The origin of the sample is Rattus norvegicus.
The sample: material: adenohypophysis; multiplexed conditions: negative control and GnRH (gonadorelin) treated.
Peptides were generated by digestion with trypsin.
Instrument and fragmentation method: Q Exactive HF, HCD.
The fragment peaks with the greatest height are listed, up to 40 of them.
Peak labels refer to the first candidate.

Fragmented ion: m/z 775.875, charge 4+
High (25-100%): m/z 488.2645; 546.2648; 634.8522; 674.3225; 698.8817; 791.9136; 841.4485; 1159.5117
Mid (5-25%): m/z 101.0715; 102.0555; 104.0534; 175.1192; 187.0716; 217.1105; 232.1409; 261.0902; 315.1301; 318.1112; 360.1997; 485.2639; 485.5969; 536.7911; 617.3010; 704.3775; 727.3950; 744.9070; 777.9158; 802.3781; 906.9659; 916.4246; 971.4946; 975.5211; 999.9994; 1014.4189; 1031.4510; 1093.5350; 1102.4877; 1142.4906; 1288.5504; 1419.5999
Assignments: [(175.1192, "y1"), (232.1409, "y2"), (360.1997, "y3"), (546.2648, "y5"), (617.3010, "y6"), (674.3225, "y7"), (802.3781, "y8"), (916.4246, "y9"), (1031.4510, "y10"), (1102.4877, "y11"), (1159.5117, "y12"), (1288.5504, "y13"), (1419.5999, "y14"), (975.5211, "b6"), (488.2645, "b6++"), (536.7911, "b7++"), (634.8522, "b9++"), (698.8817, "b10++"), (727.3950, "b11++"), (791.9136, "b12++"), (841.4485, "b13++"), (906.9659, "b14++"), (971.4946, "b15++"), (999.9994, "b16++"), (1014.4189, "y10-NH3"), (1142.4906, "y12-NH3"), (187.0716, "internal-GE"), (261.0902, "internal-ME"), (315.1301, "internal-QGE"), (318.1112, "internal-MEG"), (101.0715, "imm. Q"), (102.0555, "imm. E"), (104.0534, "imm. M")]
Best candidate: [TMT6plex]-RPQYSNPPVQGEVMEGADNQGAGEQGR
Confidence: confident, 99%
PTMs: a TMT 6/10/11-plex tag on the N-terminus
Molecular formula: C125[13C]4H203N40[15N]O46S
Theoretical neutral mass: 3099.4631 Da
Intensity explained: 92%
Bonds covered: 19 of 26
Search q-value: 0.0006
Measured neutral mass: 3099.471 Da